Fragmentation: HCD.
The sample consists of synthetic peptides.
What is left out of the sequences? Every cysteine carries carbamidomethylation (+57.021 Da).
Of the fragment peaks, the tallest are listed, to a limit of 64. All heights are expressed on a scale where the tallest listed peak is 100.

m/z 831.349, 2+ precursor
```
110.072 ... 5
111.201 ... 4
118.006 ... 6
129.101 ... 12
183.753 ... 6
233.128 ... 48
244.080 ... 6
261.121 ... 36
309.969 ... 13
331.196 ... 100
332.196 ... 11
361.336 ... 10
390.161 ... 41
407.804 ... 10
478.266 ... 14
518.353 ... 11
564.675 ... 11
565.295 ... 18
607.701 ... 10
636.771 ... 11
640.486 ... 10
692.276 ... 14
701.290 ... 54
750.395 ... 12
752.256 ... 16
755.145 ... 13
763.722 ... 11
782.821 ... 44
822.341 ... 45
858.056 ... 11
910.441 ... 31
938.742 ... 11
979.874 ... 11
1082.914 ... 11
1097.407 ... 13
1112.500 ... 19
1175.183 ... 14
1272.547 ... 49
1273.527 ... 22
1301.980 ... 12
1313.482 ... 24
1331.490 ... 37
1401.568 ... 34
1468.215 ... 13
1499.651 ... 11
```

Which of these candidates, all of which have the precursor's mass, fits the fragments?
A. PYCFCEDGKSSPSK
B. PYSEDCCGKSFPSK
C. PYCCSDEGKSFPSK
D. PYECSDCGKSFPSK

D, sequence PYECSDCGKSFPSK. The counts of b and y ions that match are 6 for A, 11 for B, 9 for C and 15 for D.

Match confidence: almost certain, 99%
Ions assigned: y3 at 331.196; y12++ at 701.290; y11 at 1272.547; a2 at 233.128; parent-H2O++ at 822.341; y13++ at 782.821; b3 at 390.161; b11 at 1331.490; b2 at 261.121; y12 at 1401.568; y8 at 910.441; b11-H2O at 1313.482; y10 at 1112.500; y5 at 565.295; b6 at 752.256; y12-H2O++ at 692.276; y4 at 478.266; b9 at 1097.407; y1-H2O at 129.101; y11++ at 636.771